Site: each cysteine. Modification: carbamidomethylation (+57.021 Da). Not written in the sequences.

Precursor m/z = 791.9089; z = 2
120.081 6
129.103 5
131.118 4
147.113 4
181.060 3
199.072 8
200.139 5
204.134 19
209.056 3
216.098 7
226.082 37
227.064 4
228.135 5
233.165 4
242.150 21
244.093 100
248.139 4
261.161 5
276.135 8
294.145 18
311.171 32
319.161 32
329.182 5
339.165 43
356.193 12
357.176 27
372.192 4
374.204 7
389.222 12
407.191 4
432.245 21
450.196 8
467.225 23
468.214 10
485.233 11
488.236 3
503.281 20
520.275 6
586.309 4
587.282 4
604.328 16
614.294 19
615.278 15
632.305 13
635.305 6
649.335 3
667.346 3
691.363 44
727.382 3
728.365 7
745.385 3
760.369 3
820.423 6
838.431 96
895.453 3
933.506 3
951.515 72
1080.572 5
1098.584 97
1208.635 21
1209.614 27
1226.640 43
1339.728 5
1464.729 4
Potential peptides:
* ENIQFIFSTALDGK 0.50
* ENIQFIFSTAIDGK 0.50
Neutral mass: 1581.803 Da
What each peak is, taking the likeliest candidate: 244.093 [b2+], 1098.584 [y10+], 838.431 [y8+], 951.515 [y9+], 691.363 [y7+], 339.165 [b3-H2O+], 1226.640 [y11+], 226.082 [b2-H2O+], 319.161 [y3+], 357.176 [b3+], 1209.614 [y11-NH3+], 467.225 [b4-H2O+], 242.150 [int(IQ)], 432.245 [y4+], 1208.635 [y11-H2O+], 503.281 [y5+], 204.134 [y2+], 614.294 [b5-H2O+], 604.328 [y6+], 615.278 [b5-NH3+], 632.305 [b5+], 356.193 [int(NIQ)], 485.233 [b4+], 468.214 [b4-NH3+], 276.135 [int(QF)], 216.098 [a2+], 728.365 [b6-NH3+], 120.081 [imm(F)], 820.423 [y8-H2O+], 1339.728 [y12+], 200.139 [int(NI-CO)], 129.103 [y1-H2O+], 329.182 [a3+], 228.135 [int(NI)], 1080.572 [y10-H2O+], 261.161 [int(FI)], 248.139 [int(QF-CO)], 407.191 [int(FSTA)], 227.064 [b2-NH3+], 233.165 [int(FI-CO)], 147.113 [y1+], 933.506 [y9-H2O+], 745.385 [b6+], 727.382 [y13++]

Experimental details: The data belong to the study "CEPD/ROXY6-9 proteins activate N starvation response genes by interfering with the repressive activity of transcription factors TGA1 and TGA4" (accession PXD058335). The biological material was derived from Arabidopsis thaliana. Sample details: strain: Col-0; material: root; treatment: biotin 150 µM, 1 h; extract: streptavidin pull-down of biotinylated proteins. The digestion used trypsin. The instrument in this experiment was Q Exactive HF. Charge deconvolution was applied to those fragments whose charge was readable.